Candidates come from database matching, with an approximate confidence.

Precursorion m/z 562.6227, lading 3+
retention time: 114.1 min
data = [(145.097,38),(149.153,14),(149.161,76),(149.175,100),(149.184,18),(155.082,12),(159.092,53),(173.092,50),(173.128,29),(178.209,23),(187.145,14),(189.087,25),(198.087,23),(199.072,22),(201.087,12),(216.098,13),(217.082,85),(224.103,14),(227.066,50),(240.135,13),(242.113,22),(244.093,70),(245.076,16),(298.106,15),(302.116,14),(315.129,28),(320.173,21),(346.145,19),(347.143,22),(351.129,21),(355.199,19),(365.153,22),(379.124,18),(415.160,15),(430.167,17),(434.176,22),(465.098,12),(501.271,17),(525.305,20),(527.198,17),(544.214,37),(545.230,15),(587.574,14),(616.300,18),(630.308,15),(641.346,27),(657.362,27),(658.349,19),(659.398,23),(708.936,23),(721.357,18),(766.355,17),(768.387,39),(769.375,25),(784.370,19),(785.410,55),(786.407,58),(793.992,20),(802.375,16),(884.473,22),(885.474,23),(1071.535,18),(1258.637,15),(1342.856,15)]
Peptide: ATSIQDWVQKTIAE[-18.0106]N
Match confidence: 70%
Close rivals: ATSIQDWVQKT[-18.0106]IAEN (10%)
The peaks do not settle the modification site.
Fragment annotation for the leading candidate:
  244.093 y2
  315.129 y3
  657.362 y6
  785.410 y7
  884.473 y8
  173.092 b2
  501.271 b5
  616.300 b6
  802.375 b7
  1258.637 b11
  227.066 y2-17
  298.106 y3-17
  320.173 y6-18^2
  768.387 y7-17
  155.082 b2-18
  242.113 b3-18
  355.199 b4-18
  784.370 b7-18
  145.097 a2
  159.092 imm. W
  885.474 y8 isotope

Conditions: The sample comes from Macaca mulatta. Sample conditions: material: depleted plasma; health: cortical injury of primary motor cortex; time: 14 days after injury (before second infusion). Proteins were subjected to digestion with trypsin. Tandem mass spectra were obtained on Orbitrap Fusion Lumos by means of HCD fragmentation.